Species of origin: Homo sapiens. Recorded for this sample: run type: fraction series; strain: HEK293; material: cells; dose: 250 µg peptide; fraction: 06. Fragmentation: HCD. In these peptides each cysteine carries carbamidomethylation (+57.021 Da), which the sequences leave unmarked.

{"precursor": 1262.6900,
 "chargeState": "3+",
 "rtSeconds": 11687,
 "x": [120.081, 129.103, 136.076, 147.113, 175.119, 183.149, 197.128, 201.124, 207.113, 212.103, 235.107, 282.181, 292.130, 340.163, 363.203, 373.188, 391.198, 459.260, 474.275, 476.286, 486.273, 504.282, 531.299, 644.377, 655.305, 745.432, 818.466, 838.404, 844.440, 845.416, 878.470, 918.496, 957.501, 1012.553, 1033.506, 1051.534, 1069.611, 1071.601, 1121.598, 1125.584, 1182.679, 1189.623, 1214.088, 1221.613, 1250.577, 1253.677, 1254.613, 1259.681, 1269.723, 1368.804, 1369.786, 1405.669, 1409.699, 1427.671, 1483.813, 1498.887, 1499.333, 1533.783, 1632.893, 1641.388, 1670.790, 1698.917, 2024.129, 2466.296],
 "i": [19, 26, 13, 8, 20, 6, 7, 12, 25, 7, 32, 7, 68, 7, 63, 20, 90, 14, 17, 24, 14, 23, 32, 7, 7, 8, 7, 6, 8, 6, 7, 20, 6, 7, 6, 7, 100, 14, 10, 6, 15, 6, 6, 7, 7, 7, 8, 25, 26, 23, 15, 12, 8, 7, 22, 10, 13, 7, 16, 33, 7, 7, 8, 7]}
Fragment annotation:
* 147.11 = y1 +K
* 474.28 = y4 +PVM
* 531.30 = y5 +G
* 644.38 = y6 +L
* 745.43 = y7 +T
* 1069.61 = y10 +PLN
* 1182.68 = y11 +L
* 1269.72 = y12 +S
* 1368.80 = y13 +V
* 1483.81 = y14 +D
* 1641.39 = y31²⁺
* 235.11 = b2 +SF
* 292.13 = b3 +G
* 391.20 = b4 +V
* 504.28 = b5 +I
* 129.10 = y1-H2O
* 1125.58 = y21-NH3²⁺
* 1632.89 = y31-NH3²⁺
* 373.19 = b4-H2O
* 486.27 = b5-H2O
* 207.11 = a2
* 363.20 = a4
* 476.29 = a5
* 197.13 = int. PV
* 201.12 = int. SI
* 212.10 = int. PN
* 282.18 = int. PLA
* 340.16 = int. PNQ
* 655.31 = int. PNQSID
* 120.08 = F immonium
Best hit: SFGVIPSTPLAIHTPLMPNQSIDVSLPLNTLGPVMK via the M+1 peak
How sure: high
Elemental formula: C172H282N42O49S2
Calculated monoisotopic mass: 3784.0307 Da
Explained intensity: 70%
Bonds covered: 14 of 35
Order not fixed by the main ion series: S1-F2, P6-I22, P27-N29, P33-M35